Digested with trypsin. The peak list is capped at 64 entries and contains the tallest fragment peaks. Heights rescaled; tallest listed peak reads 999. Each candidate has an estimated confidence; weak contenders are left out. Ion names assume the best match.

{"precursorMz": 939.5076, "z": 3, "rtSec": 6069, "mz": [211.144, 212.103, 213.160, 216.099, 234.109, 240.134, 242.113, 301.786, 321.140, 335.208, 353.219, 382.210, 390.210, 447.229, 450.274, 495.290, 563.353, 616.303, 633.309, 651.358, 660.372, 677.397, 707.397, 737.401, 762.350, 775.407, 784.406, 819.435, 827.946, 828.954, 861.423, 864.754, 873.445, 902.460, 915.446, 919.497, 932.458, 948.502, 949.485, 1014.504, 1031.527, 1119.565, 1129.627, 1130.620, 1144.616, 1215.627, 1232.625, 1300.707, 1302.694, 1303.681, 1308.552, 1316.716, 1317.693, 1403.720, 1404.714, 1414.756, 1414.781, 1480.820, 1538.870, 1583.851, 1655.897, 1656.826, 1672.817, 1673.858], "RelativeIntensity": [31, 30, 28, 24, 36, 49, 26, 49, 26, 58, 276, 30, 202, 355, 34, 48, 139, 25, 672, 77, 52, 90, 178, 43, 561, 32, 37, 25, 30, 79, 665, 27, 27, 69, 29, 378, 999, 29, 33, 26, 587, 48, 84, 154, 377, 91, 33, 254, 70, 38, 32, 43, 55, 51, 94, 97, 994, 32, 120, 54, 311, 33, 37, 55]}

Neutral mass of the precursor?
M = (m/z − 1.00728) × 3 = 2815.501 Da.

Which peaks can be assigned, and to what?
{"y(3)": 390.210, "y(4)": 447.229, "y(5)": 633.309, "y(6)": 762.350, "y(7)": 861.423, "y(8)": 932.458, "y(9)": 1031.527, "y(10)": 1144.616, "y(11)": 1215.627, "y(12)": 1316.716, "y(13)": 1403.720, "b(2)": 240.134, "b(3)": 353.219, "b(4)": 450.274, "b(5)": 563.353, "b(6)": 677.397, "b(9)": 919.497, "b(11)": 1129.627, "b(13)": 1300.707, "b(14)++": 707.397, "y(8)-NH3": 915.446, "y(9)-NH3": 1014.504, "b(3)-H2O": 335.208, "b(6)-NH3": 660.372, "b(9)-NH3": 902.460, "b(16)-H2O": 1583.851, "b(17)-NH3": 1655.897, "b(17)-H2O++": 827.946, "internal-LP": 211.144, "internal-LV": 213.160, "internal-SQ": 216.099, "internal-PLNG": 382.210, "internal-PLGNL": 495.290}

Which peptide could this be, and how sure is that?
[Gln->pyro-Glu]-QKLPLNGGQPLGNLSTALVAVEWGSQR, 99%

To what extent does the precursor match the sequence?
Theoretical m/z 939.5066; mass error +1.0 ppm.